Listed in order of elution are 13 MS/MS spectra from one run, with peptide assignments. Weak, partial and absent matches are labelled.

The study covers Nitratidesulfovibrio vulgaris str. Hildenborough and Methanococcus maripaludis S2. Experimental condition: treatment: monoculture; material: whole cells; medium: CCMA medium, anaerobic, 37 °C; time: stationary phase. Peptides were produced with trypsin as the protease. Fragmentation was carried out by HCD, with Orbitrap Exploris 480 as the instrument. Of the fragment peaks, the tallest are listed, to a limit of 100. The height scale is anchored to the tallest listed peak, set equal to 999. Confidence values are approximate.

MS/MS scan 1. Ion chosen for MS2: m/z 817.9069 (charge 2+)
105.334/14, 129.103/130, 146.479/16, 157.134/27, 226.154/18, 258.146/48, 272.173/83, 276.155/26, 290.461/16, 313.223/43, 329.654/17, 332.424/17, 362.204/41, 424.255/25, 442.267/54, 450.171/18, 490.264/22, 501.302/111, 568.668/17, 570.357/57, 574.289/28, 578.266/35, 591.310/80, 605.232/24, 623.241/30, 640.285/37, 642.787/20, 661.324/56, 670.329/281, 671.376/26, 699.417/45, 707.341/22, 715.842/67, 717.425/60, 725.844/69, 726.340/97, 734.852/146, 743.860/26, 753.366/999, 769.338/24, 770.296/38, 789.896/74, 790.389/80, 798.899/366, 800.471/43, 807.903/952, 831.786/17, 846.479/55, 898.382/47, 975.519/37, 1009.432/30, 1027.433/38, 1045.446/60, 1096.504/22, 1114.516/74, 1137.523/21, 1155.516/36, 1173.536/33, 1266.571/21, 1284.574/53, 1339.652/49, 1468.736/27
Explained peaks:
769.338,b7
898.382,b8
1027.433,b9
129.103,y1-H2O
1009.432,b9-H2O
707.341,b12-H2O^2
Suggested sequence: KHADTDTEEYIKGK
Posterior probability: 0.30

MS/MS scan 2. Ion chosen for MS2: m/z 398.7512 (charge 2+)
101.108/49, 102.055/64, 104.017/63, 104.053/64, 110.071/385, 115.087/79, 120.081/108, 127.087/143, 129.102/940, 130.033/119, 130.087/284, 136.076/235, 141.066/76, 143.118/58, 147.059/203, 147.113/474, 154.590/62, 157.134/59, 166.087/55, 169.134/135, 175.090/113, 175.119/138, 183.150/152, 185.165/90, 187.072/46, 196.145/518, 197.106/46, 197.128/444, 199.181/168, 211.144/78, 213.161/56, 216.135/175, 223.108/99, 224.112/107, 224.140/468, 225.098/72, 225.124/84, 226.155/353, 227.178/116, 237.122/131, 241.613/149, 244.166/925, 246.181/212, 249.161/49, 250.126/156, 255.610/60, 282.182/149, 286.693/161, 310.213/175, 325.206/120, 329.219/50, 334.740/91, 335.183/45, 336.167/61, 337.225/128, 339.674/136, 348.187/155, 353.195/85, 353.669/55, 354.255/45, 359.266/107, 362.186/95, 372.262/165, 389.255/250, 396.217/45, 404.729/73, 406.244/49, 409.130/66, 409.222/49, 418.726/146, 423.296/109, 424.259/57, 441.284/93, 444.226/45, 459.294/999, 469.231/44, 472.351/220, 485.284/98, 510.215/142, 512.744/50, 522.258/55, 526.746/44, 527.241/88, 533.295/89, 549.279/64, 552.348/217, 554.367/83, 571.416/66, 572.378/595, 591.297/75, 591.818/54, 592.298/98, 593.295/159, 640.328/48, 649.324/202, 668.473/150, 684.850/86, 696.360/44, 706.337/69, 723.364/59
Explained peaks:
147.113,y1
244.166,y2
372.262,y3
459.294,y4
572.378,y5
286.693,y5^2
225.124,b2
129.102,y1-H2O
130.087,y1-NH3
226.155,y2-H2O
441.284,y4-H2O
554.367,y5-H2O
197.128,a2
310.213,a3
329.219,int(ISK)
101.108,Imm-K
Suggested sequence: (-17.03)-QLISKPK
Posterior probability: 0.85

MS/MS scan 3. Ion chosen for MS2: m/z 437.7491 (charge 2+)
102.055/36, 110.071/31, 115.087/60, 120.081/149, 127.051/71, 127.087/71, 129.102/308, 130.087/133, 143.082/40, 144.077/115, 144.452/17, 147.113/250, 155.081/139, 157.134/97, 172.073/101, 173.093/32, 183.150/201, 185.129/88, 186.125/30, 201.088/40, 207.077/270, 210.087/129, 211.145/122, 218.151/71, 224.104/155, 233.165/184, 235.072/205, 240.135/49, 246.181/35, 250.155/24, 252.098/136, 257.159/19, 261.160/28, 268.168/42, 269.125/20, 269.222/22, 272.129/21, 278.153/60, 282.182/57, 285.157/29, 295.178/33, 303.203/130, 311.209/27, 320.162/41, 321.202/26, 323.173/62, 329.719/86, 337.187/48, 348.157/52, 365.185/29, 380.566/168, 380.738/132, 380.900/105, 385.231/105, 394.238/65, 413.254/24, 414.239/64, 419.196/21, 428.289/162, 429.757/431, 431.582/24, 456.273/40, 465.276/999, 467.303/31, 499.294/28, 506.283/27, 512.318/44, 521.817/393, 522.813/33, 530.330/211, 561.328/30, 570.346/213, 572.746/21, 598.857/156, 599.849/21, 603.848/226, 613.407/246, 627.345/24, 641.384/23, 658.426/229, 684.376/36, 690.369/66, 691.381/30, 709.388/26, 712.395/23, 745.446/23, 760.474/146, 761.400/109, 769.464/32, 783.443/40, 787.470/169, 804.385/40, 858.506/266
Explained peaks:
147.113,y1
218.151,y2
561.328,y5
690.369,y6
761.400,y7
185.129,b2
129.102,y1-H2O
130.087,y1-NH3
157.134,a2
102.055,Imm-E
Suggested sequence: IAEELTAK
Posterior probability: 0.75
Likely co-fragmented peptide: NGPLAAEKVQGVK, 3+, precursor 437.59. Ions: b2 172.073, y2 246.181, b3 269.125, y3 303.203, y5 530.330, y6 658.426, y7 787.470, y8 858.506

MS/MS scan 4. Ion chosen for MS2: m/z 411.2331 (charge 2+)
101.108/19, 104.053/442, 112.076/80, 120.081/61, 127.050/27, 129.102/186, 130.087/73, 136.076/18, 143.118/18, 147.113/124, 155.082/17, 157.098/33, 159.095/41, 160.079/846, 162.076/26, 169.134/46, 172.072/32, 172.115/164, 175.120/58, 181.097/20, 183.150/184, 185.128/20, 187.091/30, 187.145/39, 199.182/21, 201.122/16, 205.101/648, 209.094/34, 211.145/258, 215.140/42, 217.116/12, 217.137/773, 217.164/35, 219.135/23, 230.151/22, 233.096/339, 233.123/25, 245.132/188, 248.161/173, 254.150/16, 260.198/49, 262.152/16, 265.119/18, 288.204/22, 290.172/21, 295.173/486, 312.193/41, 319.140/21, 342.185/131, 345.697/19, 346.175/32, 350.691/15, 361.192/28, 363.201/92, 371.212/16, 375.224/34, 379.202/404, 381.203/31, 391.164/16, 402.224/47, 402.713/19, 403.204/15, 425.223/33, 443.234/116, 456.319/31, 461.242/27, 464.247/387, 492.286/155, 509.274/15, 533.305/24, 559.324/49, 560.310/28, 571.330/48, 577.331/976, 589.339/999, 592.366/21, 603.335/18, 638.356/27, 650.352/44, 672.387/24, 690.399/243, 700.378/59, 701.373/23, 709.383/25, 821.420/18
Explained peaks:
175.120,y1
262.152,y2
363.201,y3
464.247,y4
577.331,y5
245.132,b2
560.310,b5
346.175,y3-NH3
559.324,y5-H2O
217.137,a2
402.224,p-H2O^2
402.713,p-NH3^2
104.053,Imm-M
Suggested sequence: MIITTSR
Posterior probability: 0.65
Likely co-fragmented peptide: MTPIMTK, 2+, precursor 411.22. Ions: y1 147.113, b2 233.096, y2 248.161, y3 379.202, b4 443.234, y4 492.286, y5 589.339

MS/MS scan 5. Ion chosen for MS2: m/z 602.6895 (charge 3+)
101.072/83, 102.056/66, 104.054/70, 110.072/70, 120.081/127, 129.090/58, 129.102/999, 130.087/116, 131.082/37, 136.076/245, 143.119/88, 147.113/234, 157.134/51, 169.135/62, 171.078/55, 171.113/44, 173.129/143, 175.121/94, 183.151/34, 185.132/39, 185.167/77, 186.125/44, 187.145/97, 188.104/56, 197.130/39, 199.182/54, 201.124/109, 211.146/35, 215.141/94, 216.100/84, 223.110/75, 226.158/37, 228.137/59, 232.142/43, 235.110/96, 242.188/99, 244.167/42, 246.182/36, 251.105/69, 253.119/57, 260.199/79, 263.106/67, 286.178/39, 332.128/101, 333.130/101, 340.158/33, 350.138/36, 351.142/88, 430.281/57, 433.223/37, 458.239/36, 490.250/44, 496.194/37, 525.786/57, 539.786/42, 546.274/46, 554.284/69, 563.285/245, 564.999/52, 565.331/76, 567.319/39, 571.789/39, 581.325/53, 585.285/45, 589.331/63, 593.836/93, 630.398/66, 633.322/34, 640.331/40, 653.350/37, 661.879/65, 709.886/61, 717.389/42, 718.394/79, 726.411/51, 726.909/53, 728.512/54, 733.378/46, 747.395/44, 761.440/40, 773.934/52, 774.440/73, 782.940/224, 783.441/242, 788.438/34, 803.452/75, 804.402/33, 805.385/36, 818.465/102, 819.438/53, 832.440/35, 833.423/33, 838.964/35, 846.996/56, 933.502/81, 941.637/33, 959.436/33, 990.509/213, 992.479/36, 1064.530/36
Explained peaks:
147.113,y1
260.199,y2
728.512,y6
941.637,y8
661.879,y11^2
726.411,y12^2
782.940,y13^2
846.996,y14^2
564.999,y14^3
242.188,b2
433.223,b7^2
490.250,b8^2
539.786,b9^2
653.350,b11^2
709.886,b12^2
773.934,b13^2
129.102,y1-H2O
130.087,y1-NH3
717.389,y12-H2O^2
774.440,y13-NH3^2
169.135,b3-H2O^2
581.325,b5-H2O
718.394,b6-H2O
102.056,Imm-E
110.072,Imm-H
565.331,y14^3 isotope
726.909,y12^2 isotope
783.441,y13^2 isotope
Suggested sequence: LKIEDHENVLNLKIK
Posterior probability: 0.98

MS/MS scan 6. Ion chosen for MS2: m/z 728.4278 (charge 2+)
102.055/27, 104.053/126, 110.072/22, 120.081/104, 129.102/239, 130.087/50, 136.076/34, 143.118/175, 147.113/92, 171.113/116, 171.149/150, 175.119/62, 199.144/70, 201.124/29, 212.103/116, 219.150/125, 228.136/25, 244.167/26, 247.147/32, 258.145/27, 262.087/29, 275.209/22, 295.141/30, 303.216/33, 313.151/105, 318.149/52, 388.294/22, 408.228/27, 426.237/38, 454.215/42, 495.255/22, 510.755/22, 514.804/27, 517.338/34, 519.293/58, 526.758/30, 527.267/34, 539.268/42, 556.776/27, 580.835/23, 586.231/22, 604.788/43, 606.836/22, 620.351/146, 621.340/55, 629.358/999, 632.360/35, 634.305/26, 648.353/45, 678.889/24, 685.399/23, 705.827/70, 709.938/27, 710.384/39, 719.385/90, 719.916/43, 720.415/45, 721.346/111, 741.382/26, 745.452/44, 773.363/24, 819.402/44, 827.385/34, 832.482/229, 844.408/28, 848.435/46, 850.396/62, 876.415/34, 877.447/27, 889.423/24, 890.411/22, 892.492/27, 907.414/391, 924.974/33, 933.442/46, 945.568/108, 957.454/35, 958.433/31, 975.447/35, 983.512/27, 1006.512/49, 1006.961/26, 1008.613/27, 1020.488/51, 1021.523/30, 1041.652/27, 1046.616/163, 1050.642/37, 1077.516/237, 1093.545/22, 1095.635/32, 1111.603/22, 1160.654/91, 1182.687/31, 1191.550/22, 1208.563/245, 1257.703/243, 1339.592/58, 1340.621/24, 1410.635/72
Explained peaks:
147.113,y1
275.209,y2
388.294,y3
517.338,y4
632.360,y5
745.452,y6
832.482,y7
945.568,y8
1046.616,y9
1160.654,y10
580.835,y10^2
1257.703,y11
629.358,y11^2
678.889,y12^2
199.144,b2
129.102,y1-H2O
130.087,y1-NH3
408.228,y7-NH3^2
514.804,y9-H2O^2
620.351,y11-H2O^2
171.149,a2
719.916,p-NH3^2
295.141,int(PNT-H2O)
313.151,int(PNT)
426.237,int(PNTI)
102.055,Imm-E
720.415,p-NH3^2 isotope
Suggested sequence: VVPNTISIDELKK
Posterior probability: 0.95
Other candidates: VVPNTISIEDLKK (prob. 0.05)
Likely co-fragmented peptide: AVM(+15.99)NNGGIAMMGIGESDSEKR, 3+, precursor 728.34. Ions: b2 171.113, y1 175.119, y2 303.216, b3 318.149, y4 519.293, y6 721.346, b8 773.363, y7 850.396, y8 907.414, b10 975.447, y10 1077.516, y11 1208.563, y13 1410.635

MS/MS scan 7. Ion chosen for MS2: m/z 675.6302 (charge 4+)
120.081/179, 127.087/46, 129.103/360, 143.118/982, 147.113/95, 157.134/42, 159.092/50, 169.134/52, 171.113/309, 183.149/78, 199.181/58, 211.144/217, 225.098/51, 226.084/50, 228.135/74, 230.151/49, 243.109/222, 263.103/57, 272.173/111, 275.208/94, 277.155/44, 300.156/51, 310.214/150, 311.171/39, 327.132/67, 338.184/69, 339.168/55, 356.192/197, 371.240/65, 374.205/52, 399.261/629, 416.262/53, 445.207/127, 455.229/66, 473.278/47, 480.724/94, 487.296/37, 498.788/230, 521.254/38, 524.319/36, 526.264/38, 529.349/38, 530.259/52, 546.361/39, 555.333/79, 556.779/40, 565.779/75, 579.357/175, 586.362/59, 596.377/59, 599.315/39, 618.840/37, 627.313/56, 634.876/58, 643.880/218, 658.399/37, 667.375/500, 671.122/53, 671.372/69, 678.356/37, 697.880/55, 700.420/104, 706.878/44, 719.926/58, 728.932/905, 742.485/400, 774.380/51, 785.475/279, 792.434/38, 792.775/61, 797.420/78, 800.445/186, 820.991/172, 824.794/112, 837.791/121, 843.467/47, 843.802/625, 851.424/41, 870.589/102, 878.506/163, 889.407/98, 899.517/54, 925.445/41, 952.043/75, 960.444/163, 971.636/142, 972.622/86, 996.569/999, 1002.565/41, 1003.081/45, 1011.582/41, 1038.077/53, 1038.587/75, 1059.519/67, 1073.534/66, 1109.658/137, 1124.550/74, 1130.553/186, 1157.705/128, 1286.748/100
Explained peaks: no assignments
Suggested sequence: no reliable match
Some peaks fit a peptide that may have been co-isolated: QNLPVANMIVPR, 2+, precursor 676.38. Ions: b2 243.109, y2 272.173, b3 356.192, y3 371.240, y7 800.445, y8 899.517, y9 996.569

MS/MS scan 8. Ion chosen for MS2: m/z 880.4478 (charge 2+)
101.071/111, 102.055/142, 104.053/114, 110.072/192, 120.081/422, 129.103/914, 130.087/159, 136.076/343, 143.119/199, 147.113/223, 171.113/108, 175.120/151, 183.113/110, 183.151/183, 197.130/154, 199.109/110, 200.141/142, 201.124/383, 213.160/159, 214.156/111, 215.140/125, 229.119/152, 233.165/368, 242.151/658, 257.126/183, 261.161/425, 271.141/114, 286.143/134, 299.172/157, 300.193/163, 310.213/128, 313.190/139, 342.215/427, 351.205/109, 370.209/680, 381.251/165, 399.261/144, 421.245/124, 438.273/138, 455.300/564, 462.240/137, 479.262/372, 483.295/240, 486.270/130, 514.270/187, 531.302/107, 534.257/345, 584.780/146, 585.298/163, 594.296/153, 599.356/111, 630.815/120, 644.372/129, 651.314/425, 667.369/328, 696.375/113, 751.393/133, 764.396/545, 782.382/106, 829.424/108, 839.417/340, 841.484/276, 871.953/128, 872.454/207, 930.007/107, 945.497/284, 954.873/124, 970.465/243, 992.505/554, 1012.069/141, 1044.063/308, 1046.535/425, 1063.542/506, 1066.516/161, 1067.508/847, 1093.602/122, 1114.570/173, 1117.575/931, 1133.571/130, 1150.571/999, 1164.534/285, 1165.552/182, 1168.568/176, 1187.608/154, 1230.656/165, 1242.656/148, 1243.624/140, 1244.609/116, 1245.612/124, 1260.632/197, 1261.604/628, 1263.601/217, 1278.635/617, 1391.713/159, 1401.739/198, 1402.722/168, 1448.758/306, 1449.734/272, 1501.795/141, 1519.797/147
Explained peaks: no assignments
Suggested sequence: unassigned

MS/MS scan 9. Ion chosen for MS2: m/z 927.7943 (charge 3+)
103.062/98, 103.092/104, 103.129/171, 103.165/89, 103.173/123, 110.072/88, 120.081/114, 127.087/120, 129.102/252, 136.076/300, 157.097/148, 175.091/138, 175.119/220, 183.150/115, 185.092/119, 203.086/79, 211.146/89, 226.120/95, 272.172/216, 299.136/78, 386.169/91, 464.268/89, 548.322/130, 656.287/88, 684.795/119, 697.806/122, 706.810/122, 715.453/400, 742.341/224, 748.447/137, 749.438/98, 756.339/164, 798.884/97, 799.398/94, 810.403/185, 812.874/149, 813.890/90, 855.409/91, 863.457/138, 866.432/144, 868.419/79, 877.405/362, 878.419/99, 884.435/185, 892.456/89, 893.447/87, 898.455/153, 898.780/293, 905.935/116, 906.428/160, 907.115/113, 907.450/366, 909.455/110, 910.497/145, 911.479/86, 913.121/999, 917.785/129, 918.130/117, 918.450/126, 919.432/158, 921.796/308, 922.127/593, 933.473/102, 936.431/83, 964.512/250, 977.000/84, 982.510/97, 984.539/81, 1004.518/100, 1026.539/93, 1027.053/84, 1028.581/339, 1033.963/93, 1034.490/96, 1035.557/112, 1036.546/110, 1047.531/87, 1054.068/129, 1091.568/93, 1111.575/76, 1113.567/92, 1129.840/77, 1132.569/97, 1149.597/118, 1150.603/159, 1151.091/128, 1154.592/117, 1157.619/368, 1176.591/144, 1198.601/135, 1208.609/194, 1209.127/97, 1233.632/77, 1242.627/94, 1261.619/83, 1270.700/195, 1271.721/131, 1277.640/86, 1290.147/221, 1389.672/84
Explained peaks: no assignments
Suggested sequence: unassigned

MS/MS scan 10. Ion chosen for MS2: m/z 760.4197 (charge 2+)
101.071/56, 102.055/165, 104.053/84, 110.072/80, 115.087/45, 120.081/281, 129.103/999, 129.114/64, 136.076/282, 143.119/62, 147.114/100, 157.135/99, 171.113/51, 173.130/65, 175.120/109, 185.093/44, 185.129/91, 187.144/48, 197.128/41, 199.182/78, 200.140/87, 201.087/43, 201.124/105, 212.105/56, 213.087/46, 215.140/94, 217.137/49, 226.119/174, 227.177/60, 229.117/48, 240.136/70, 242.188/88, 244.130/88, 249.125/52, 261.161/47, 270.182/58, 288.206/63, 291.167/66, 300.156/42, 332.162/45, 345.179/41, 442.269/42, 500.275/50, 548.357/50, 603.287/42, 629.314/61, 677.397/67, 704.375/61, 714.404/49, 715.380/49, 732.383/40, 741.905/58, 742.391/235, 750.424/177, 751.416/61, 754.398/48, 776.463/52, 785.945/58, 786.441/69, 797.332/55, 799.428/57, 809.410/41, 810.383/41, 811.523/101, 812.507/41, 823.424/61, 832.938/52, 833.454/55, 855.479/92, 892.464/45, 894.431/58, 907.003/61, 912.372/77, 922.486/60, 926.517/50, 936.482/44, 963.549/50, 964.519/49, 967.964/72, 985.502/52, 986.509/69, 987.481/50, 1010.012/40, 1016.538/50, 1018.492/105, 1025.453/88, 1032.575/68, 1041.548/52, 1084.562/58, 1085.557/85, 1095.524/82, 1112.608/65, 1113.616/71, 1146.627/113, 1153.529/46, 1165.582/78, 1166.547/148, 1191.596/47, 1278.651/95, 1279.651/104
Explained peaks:
175.120,y1
288.206,y2
1191.596,y10
1278.651,y11
242.188,b2
1016.538,b9
500.275,b9-NH3^2
751.416,p-H2O^2
102.055,Imm-E
104.053,Imm-M
129.114,Imm-R
1279.651,y11 isotope
Suggested sequence: KLSNNKSMIESIR
Posterior probability: 0.55

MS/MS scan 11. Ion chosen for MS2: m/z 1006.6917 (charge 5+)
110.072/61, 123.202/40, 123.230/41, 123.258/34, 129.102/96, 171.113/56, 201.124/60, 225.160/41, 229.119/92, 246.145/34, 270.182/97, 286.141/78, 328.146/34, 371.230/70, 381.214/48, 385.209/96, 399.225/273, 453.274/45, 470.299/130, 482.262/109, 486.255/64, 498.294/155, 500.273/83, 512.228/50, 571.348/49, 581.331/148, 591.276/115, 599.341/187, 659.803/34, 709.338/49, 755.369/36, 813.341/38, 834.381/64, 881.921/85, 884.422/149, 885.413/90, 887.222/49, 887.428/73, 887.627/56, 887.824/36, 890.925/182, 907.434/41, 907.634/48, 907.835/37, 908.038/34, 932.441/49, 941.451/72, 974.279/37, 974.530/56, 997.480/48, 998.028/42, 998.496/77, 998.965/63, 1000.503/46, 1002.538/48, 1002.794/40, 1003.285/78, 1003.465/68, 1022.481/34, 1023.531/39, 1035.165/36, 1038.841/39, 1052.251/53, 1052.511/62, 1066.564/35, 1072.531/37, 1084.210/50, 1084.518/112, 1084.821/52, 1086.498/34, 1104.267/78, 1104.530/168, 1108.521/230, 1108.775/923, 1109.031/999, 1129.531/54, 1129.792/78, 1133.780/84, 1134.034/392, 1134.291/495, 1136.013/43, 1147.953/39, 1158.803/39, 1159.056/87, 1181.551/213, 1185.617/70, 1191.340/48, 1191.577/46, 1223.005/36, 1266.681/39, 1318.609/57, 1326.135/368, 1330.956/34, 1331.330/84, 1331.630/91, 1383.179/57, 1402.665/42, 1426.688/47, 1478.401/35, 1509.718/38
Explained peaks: no assignments
Suggested sequence: no reliable match

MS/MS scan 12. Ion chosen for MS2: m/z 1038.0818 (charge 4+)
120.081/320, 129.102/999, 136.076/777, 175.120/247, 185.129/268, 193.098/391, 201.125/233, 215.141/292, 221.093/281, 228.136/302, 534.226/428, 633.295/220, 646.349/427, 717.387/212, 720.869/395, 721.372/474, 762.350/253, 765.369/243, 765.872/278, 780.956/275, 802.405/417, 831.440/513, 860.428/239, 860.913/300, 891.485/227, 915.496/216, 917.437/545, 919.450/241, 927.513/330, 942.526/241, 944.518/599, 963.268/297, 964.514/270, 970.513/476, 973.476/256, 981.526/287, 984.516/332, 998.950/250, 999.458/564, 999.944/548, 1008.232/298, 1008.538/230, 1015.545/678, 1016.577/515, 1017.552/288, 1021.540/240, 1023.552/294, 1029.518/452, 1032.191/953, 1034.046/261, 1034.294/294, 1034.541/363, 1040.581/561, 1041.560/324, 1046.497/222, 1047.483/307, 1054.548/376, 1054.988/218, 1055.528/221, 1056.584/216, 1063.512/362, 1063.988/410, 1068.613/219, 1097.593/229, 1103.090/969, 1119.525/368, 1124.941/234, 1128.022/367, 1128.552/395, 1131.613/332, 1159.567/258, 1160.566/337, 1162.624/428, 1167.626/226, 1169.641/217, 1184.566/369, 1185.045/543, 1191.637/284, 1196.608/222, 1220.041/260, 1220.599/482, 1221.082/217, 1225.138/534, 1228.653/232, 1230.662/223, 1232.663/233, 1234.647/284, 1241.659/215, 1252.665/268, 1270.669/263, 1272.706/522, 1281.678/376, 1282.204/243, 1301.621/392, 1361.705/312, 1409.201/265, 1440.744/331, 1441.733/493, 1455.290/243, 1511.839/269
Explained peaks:
175.120,y1
646.349,y6
717.387,y7
831.440,y8
944.518,y9
1015.545,y10
185.129,b2
927.513,b17^2
1040.581,b19^2
Suggested sequence: AIQELGNESKKINEVTVLIKDVAEQTGLLALNASIEAAR
Posterior probability: 0.60

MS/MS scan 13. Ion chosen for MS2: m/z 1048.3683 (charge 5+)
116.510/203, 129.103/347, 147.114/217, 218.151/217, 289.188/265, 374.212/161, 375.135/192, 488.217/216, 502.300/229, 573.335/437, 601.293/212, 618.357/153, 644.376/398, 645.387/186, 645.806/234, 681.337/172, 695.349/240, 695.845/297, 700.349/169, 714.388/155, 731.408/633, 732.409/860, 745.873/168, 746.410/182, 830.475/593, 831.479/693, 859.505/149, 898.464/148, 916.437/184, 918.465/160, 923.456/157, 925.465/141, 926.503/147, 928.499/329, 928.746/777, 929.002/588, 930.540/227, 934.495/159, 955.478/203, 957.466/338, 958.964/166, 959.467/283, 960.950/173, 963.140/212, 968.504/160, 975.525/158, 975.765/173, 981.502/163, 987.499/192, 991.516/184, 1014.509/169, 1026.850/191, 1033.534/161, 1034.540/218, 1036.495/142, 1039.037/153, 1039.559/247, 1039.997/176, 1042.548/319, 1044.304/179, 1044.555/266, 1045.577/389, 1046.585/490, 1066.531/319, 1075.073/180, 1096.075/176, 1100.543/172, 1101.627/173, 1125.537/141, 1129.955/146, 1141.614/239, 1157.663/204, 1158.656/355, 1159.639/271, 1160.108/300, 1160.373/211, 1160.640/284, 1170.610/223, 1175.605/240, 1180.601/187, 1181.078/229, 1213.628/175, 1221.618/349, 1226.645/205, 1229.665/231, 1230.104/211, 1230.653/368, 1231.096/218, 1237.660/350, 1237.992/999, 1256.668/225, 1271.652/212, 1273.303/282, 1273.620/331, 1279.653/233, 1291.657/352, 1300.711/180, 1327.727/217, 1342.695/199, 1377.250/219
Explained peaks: no assignments
Suggested sequence: unknown